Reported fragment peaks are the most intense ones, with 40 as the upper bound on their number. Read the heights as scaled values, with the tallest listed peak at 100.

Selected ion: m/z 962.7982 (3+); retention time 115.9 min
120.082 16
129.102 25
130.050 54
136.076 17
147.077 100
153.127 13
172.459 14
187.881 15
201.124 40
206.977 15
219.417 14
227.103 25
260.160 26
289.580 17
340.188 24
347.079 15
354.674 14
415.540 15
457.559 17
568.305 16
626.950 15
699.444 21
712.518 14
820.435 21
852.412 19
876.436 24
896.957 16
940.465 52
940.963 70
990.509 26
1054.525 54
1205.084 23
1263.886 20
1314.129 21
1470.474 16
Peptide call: DIPEIKLFGRWSC(+57.02)YDVQVSDMSLQ
Posterior probability: 90%
Modified residues: carbamidomethylation on C13
Elemental formula: C128H196N32O40S2
Precursor mass error: -0.0 ppm
Bond coverage: 7 of 23
Precursor neutral mass: 2885.373 Da
Marked peaks:
y1 147.077
b15^2 940.963
y1-NH3 130.050
b17^2 1054.525
a2 201.124
b16^2 990.509
y2 260.160
int PE 227.103
b6-NH3^2 340.188
b20^2 1205.084
b22^2 1314.129
imm(Y) 136.076
b5 568.305
imm(F) 120.082

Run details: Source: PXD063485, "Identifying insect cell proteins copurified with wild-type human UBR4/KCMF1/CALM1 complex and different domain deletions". Organism of origin: Trichoplusia ni. The proteins underwent Asp-N digestion. Which instrument and fragmentation? Orbitrap Exploris 480 and HCD.